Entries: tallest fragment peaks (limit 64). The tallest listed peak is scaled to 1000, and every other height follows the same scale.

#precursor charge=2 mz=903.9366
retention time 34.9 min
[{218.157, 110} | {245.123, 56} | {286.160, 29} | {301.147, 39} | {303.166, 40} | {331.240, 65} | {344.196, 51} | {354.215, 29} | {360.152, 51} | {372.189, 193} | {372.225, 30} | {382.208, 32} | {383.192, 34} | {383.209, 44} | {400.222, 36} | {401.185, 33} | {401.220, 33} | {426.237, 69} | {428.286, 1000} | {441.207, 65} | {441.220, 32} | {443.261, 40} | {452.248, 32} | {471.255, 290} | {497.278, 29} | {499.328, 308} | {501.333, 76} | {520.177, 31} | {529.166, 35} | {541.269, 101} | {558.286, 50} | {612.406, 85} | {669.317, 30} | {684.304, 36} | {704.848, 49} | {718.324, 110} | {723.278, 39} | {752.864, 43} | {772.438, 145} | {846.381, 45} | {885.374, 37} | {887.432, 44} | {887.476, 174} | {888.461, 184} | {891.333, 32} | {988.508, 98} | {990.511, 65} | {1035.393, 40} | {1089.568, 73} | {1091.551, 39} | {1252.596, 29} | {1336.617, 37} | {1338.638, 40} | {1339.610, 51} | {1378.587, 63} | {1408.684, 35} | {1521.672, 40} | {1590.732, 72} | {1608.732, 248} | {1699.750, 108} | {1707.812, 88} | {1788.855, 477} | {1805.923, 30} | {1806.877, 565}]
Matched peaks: 331.240 -> y3; 428.286 -> y4; 499.328 -> y5; 612.406 -> y6; 772.438 -> y7; 887.476 -> y8; 988.508 -> y9; 1089.568 -> y10; 1336.617 -> y12; 1608.732 -> y15; 1707.812 -> y16; 400.222 -> b4; 471.255 -> b5; 558.286 -> b6; 718.324 -> b7; 1590.732 -> y15-H2O; 382.208 -> b4-H2O; 383.192 -> b4-NH3; 541.269 -> b6-NH3; 372.225 -> a4; 443.261 -> a5; 1806.877 -> precursor; 360.152 -> int(SNAS); 372.189 -> int(VSNA)
Putative peptide: VVSNASC(+57.02)TTN(+0.98)C(+57.02)LAPIAK (0.50); else VVSNASC(+57.02)TTN(+0.98)C(+57.02)LAPLAK (0.50)

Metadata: The digest was prepared with trypsin. The instrument used was timsTOF Pro.